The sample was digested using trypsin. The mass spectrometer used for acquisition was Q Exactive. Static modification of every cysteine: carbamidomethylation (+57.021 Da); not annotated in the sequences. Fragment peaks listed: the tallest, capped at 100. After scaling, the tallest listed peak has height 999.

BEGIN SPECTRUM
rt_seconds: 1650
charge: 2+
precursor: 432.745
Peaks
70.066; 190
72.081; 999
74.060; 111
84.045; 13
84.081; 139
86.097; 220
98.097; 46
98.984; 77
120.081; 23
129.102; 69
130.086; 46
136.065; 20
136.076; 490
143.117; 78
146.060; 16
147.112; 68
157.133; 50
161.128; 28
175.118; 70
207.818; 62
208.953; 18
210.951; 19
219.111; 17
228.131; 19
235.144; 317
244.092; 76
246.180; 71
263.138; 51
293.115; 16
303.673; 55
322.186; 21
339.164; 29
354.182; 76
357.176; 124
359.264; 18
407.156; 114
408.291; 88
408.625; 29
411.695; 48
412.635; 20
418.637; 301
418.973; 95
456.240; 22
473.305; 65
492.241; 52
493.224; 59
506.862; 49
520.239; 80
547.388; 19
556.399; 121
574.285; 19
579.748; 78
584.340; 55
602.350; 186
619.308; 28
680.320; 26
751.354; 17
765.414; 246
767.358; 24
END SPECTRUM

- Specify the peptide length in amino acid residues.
  It contains 7 residues.

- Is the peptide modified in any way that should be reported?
  No, there is none to report.

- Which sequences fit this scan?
  VYENLVK
ID confidence: 99%
Not ruled out: none close

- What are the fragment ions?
  72.081: imm(V), 136.076: imm(Y), 235.144: a2, 765.414: y6, 86.097: imm(L/I), 602.350: y5, 84.081: imm(K-NH3), 357.176: internal ENL, 407.156: internal YEN, 520.239: internal YENL, 244.092: internal EN, 246.180: y2, 129.102: y1-H2O, 147.112: y1, 473.305: y4, 584.340: y5-H2O, 263.138: b2, 130.086: y1-NH3, 339.164: internal ENL-H2O, 619.308: b5, 456.240: internal ENLV, 359.264: y3, 293.115: internal YE, 84.045: imm(E-H2O)

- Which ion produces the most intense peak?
  m/z 72.081 is identified as imm(V), representing the immonium ion of valine.

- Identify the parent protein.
  DNA-directed RNA polymerase subunit beta (rpoB, A0A2S8I1E8, Burkholderia cepacia), residues 1330 to 1336 (shared; other genes: 1).